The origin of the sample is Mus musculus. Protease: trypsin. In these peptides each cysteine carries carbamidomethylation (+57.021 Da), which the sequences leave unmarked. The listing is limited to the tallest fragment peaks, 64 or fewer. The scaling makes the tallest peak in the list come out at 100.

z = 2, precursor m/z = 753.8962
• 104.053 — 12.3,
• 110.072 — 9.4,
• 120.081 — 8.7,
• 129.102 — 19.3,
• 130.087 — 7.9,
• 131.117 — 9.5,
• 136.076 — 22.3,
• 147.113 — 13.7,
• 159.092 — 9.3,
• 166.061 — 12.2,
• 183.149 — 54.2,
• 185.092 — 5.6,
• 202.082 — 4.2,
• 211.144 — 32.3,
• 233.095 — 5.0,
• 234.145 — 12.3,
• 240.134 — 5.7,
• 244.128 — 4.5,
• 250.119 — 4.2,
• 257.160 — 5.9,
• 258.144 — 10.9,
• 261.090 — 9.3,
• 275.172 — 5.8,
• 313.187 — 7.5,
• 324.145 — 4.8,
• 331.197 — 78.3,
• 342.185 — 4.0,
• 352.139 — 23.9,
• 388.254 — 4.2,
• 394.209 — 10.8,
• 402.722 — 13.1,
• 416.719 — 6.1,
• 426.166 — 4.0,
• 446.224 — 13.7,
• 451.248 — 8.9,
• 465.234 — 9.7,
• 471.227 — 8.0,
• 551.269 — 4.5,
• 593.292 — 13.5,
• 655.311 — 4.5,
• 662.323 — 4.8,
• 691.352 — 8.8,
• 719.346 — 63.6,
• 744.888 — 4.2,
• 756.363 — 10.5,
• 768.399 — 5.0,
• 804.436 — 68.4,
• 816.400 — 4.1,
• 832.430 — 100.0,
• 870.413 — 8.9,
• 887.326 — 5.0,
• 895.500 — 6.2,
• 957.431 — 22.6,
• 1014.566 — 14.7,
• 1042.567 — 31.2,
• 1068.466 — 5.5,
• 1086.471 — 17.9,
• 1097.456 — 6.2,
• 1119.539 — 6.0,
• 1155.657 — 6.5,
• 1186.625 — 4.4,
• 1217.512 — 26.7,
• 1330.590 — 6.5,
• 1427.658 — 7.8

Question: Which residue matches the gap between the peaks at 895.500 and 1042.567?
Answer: The match is phenylalanine (F): gap 147.067, residue mass 147.068.

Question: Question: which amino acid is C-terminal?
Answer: K, lysine.

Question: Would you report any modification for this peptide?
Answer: Yes, record formylation on the N-terminus.

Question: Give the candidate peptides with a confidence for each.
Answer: (fo)-HWLFGHALEIQK
Estimated confidence: good
Alternatives: nothing close

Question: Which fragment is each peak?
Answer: 1042.57 -> y9 | 352.14 -> b2 | 129.10 -> y1-H2O | 147.11 -> y1 | 166.06 -> b1 | 258.14 -> y2-NH3 | 110.07 -> imm. H | 159.09 -> imm. W | 120.08 -> imm. F | 130.09 -> y1-NH3 | 1155.66 -> y10 | 895.50 -> y8 | 1119.54 -> b9 | 257.16 -> y2-H2O | 275.17 -> y2 | 324.15 -> a2 | 551.27 -> b9-H2O++ | 744.89 -> p-H2O++ | 388.25 -> y3

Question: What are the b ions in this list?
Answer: b1, b2 and b9.

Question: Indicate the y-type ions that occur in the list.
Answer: y1, y2, y3, y8, y9 and y10.

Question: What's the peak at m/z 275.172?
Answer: mz=275.172; ion=y2; description=the last 2 residues (QK), charge 1+